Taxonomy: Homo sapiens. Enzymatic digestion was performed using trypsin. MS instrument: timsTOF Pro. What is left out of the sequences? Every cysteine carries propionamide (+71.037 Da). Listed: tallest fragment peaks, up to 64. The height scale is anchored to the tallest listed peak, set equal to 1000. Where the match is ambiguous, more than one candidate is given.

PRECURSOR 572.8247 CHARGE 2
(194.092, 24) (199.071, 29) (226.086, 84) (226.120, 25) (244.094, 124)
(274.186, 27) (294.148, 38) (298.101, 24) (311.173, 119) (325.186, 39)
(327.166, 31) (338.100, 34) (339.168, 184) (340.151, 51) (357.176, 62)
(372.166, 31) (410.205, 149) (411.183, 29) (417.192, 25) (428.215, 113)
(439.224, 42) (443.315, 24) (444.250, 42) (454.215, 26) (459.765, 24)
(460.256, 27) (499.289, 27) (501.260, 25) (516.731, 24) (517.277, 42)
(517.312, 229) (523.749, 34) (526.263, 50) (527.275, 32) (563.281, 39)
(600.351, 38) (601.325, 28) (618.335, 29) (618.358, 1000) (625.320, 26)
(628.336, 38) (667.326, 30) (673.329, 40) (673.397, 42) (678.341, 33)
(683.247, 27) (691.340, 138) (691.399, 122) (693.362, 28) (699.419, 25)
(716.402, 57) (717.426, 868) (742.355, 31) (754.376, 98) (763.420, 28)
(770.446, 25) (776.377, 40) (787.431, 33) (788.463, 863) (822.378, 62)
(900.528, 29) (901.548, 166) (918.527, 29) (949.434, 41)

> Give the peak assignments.
274.186	y2
517.312	y5
618.358	y6
717.426	y7
788.463	y8
901.548	y9
244.094	b2
357.176	b3
428.215	b4
527.275	b5
628.336	b6
600.351	y6-18
601.325	y6-17
699.419	y7-18
770.446	y8-18
226.086	b2-18
339.168	b3-18
340.151	b3-17
410.205	b4-18
411.183	b4-17
754.376	b8-18
499.289	a5

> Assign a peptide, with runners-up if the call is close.
ENIAVTSGVVR, 0.99

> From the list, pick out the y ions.
y2, y5, y6, y7, y8 and y9.